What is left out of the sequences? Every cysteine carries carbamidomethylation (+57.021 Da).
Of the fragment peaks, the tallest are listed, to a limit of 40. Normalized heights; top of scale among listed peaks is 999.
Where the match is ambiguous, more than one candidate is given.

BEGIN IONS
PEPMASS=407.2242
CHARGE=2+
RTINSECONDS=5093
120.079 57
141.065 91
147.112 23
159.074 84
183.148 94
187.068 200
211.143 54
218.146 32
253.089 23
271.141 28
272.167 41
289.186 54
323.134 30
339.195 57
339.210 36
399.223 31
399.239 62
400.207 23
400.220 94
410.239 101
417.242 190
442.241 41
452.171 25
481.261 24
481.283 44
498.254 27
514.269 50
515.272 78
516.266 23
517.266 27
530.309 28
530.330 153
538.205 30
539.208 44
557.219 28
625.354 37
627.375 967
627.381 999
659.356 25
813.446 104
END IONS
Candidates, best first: {"ADPIQAAK": "99%"}
Mods: none
Mass error: -6.6 ppm
Explained intensity: 53%
Bonds covered: 6 of 7
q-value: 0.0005
Measured neutral mass: 812.434 Da
Residues the ladder does not order: A1-D2
Assignments: 147.112 is y1; 218.146 is y2; 289.186 is y3; 417.242 is y4; 530.330 is y5; 627.381 is y6; 187.068 is b2; 400.220 is y4-NH3; 159.074 is a2; 813.446 is prec; 183.148 is internal PI-CO; 211.143 is internal PI; 271.141 is internal QAA; 410.239 is internal PIQA

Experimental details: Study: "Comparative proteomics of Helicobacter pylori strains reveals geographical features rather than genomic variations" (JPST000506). The sample: organism: Helicobacter pylori. The proteins underwent trypsin digestion.